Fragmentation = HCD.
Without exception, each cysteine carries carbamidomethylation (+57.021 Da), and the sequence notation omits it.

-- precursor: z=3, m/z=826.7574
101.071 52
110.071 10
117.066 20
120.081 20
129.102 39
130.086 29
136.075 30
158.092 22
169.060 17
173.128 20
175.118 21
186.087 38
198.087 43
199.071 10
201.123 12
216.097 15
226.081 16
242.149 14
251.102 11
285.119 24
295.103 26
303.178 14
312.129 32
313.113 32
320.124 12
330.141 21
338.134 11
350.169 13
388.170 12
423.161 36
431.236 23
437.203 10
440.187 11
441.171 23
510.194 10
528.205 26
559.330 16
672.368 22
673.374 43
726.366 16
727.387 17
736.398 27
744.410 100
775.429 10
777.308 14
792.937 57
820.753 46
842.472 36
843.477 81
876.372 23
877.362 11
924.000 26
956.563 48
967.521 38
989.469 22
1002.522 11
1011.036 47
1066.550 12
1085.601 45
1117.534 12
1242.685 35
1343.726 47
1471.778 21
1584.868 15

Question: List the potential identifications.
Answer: QGGSQSSYVLQTEELVVNKQQR [very high]

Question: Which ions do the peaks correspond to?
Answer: a1+ = 101.07 | imm. Y = 136.08 | a2+ = 158.09 | b2-NH3+ = 169.06 | y1+ = 175.12 | b2+ = 186.09 | internal SQ-H2O = 198.09 | internal SQ = 216.10 | b3-NH3+ = 226.08 | internal LQ = 242.15 | internal SY = 251.10 | y2+ = 303.18 | b4-H2O+ = 312.13 | b4-NH3+ = 313.11 | internal SSY-H2O = 320.12 | b4+ = 330.14 | internal SSY = 338.13 | internal SYV = 350.17 | y3+ = 431.24 | internal SSYV = 437.20 | b5-H2O+ = 440.19 | b5-NH3+ = 441.17 | b6-NH3+ = 528.21 | y4+ = 559.33 | y11++ = 672.37 | y5+ = 673.37 | y12-H2O++ = 727.39 | y12++ = 736.40 | b8-H2O+ = 777.31 | y13++ = 792.94 | p-H2O+++ = 820.75 | y14++ = 842.47 | b9-NH3+ = 877.36 | y15++ = 924.00 | y16++ = 967.52 | b10-H2O+ = 989.47 | y17-NH3++ = 1002.52 | y17++ = 1011.04 | y18-NH3++ = 1066.55 | b11-H2O+ = 1117.53 | y10+ = 1242.69 | y11+ = 1343.73 | y12+ = 1471.78 | y13+ = 1584.87

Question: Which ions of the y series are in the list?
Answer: y1, y2, y3, y4, y5, y10, y11, y12, y13, y14, y15, y16 and y17.

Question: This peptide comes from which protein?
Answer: Semenogelin-2 (SEMG2, Q02383), residues 187 to 208.

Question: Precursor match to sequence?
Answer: theoretical_mz=826.7576; error=-0.3 ppm.